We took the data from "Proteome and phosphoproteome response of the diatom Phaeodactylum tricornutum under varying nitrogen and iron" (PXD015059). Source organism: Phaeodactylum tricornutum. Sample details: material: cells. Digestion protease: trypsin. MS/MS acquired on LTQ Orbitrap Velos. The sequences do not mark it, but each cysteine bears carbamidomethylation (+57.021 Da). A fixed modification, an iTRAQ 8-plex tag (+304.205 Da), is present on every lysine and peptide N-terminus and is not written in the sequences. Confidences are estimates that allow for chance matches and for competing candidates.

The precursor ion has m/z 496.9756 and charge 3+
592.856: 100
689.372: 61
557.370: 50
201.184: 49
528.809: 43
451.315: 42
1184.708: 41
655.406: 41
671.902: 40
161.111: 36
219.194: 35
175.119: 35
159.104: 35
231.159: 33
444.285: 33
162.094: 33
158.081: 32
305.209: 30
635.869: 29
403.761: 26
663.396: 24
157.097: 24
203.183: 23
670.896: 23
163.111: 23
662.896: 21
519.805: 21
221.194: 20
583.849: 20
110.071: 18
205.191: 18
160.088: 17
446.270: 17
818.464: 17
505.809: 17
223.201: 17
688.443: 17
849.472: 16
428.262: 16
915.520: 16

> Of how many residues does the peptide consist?
Length: 7 residues.

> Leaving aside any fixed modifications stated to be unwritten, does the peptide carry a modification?
No, there is none to report.

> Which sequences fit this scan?
RIPYGFK
Probability correct: 99%
Other contenders: none found

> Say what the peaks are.
* 231.159 = b1 2+
* 305.209 = cleaved tag
* 446.270 = b5 2+
* 451.315 = y1
* 519.805 = b6 2+
* 557.370 = b2-NH3
* 655.406 = y3
* 818.464 = y4
* 915.520 = y5

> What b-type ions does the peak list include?
b1, b5 and b6.

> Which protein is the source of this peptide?
DNA-directed RNA polymerase (RPB1, B2KXL6), residues 307 to 313.